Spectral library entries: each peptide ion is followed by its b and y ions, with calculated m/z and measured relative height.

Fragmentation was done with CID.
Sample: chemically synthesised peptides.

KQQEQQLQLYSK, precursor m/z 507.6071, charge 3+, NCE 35
199.1077; 7% y3++
234.1448; 39% y2
255.6497; 10% y4++
257.1608; 7% b2
257.6346; 7% b4++
319.6790; 10% y5++
321.6639; 27% b5++
376.2211; 22% y6++
385.2194; 61% b3
397.2082; 41% y3
440.2504; 10% y7++
442.2352; 93% b7++
510.2922; 2% y4
514.2620; 12% b4
562.8066; 32% b9++
568.8010; 10% y9++
632.8303; 7% y10++
638.3508; 100% y5
642.3206; 24% b5
644.3383; 44% b10++
687.8542; 15% b11++
696.8595; 5% y11++
751.4349; 61% y6
770.3792; 24% b6
879.4935; 15% y7
883.4632; 10% b7

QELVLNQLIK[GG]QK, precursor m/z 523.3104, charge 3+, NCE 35
258.1085; 6% b2
259.1583; 2% y3++
275.1714; 8% y2
315.7003; 11% y4++
371.1925; 10% b3
372.2423; 11% y5++
436.2716; 8% y6++
470.2609; 15% b4
493.2931; 33% y7++
517.3093; 32% y3
549.8351; 100% y8++
583.3450; 6% b5
599.3693; 24% y9++
630.3933; 89% y4
647.3799; 4% b10++
655.9114; 20% y10++
697.3879; 3% b6
711.4092; 4% b11++
720.4327; 2% y11++
743.4774; 25% y5
825.4465; 16% b7
871.5359; 3% y6
938.5306; 5% b8
1051.6146; 1% b9

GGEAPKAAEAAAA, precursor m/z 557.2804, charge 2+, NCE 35
315.1299; 2% b4
441.7194; 4% b10++
477.2380; 41% b11++
512.7565; 100% b12++
540.2776; 1% b6
799.4308; 3% y9
811.3945; 1% b9
882.4316; 3% b10
953.4687; 9% b11

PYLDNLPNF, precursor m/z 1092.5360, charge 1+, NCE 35
374.2074; 5% b3
377.1819; 15% y3
489.2344; 32% b4
490.2660; 5% y4
603.2773; 10% b5
604.3090; 3% y5
716.3614; 100% b6
719.3359; 2% y6
813.4141; 6% b7
832.4199; 5% y7
927.4570; 23% b8

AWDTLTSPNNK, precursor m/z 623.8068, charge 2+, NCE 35
258.1237; 19% b2
261.1557; 3% y2
373.1506; 14% b3
375.1987; 3% y3
387.2112; 2% y7++
437.7351; 2% y8++
472.2514; 49% y4
474.1983; 14% b4
495.2485; 2% y9++
559.2834; 77% y5
587.2824; 58% b5
588.2882; 25% y10++
660.3311; 100% y6
688.3301; 26% b6
773.4152; 24% y7
775.3621; 17% b7
872.4149; 3% b8
874.4629; 17% y8
986.4578; 6% b9
989.4898; 32% y9
1100.5007; 4% b10

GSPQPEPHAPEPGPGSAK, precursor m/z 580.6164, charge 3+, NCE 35
370.1721; 8% b4
420.2165; 8% y9++
572.7909; 27% y12++
613.3304; 8% y7
685.8386; 100% y14++
742.3730; 8% y8
749.8679; 8% y15++
798.3943; 8% y16++
839.4258; 15% y9

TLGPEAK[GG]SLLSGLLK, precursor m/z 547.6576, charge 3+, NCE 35
187.1441; 14% y3++
215.1390; 9% b2
272.1605; 2% b3
373.2809; 1% y3
406.2191; 2% b7++
415.7709; 1% y8++
430.3024; 4% y4
449.7351; 1% b8++
498.2558; 3% b5
506.2771; 3% b9++
517.3344; 12% y5
536.8398; 2% y9++
562.8192; 2% b10++
569.2930; 6% b6
572.3585; 2% y10++
606.3351; 3% b11++
630.4185; 15% y6
636.8797; 4% y11++
685.4061; 8% y12++
691.3879; 2% b13++
713.9169; 100% y13++
743.5026; 3% y7
747.9299; 2% b14++
770.4589; 2% y14++
811.4308; 2% b7
830.5346; 5% y8

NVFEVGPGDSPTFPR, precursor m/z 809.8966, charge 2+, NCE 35
272.1717; 14% y2
361.1870; 9% b3
419.2401; 3% y3
487.2405; 1% y9++
490.2296; 19% b4
515.7513; 3% y10++
565.2855; 4% y11++
589.2980; 29% b5
617.3406; 19% y5
629.8068; 15% y12++
646.3195; 19% b6
703.3409; 43% y13++
704.3726; 23% y6
752.8752; 3% y14++
800.3937; 34% b8
819.3995; 4% y7
876.4210; 2% y8
915.4207; 12% b9
973.4738; 64% y9
1002.4527; 11% b10
1030.4952; 100% y10
1129.5636; 28% y11
1200.5531; 3% b12
1258.6062; 7% y12
1347.6216; 26% b13
1405.6747; 5% y13

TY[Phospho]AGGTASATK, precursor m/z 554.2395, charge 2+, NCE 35
248.1605; 1% y2
318.1716; 1% y7++
319.1976; 2% y3
345.0846; 61% b2
346.6823; 2% y8++
406.2296; 5% y4
416.1217; 19% b3
473.1432; 4% b4
477.2667; 9% y5
503.7157; 2% y10++
530.1647; 3% b5
578.3144; 5% y6
635.3359; 7% y7
692.3574; 37% y8
763.3945; 100% y9
1006.4241; 4% y10